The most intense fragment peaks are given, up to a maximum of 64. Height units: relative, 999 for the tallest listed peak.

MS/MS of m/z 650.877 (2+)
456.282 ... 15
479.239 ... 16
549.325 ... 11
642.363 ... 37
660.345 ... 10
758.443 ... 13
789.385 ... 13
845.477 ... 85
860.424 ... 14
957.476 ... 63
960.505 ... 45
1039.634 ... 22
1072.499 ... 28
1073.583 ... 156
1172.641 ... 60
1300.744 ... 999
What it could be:
1) KVIDKRLWGW | confident, 99%
PTMs: none
Elemental formula: C63H97N17O13
Theoretical neutral mass: 1299.7452 Da
Matched intensity: 89%
Cleavages seen: 5 of 9
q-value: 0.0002
Protein match: Activating signal cointegrator 1 complex subunit 3 (ASCC3, Q8N3C0)
Protein positions: 1114-1123
Neutral mass: 1299.739 Da
Residues whose order the peaks leave open: K5-W8, G9-W10
Peak assignments:
mz,ion
456.282,b4
642.363,prec-NH3 2+
845.477,y6
960.505,y7
1039.634,b8
1073.583,y8
1172.641,y9
1300.744,prec

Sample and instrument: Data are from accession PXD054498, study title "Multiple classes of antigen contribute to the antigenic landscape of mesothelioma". organism=Homo sapiens. Conditions of this sample: material: pleural effusion cells; clinical group: epithelioid malignant pleural mesothelioma; extract: HLA class I peptides (W6/32 immunoprecipitation). Protease: none. What were the spectra measured on? Bruker Daltonics timsTOF series.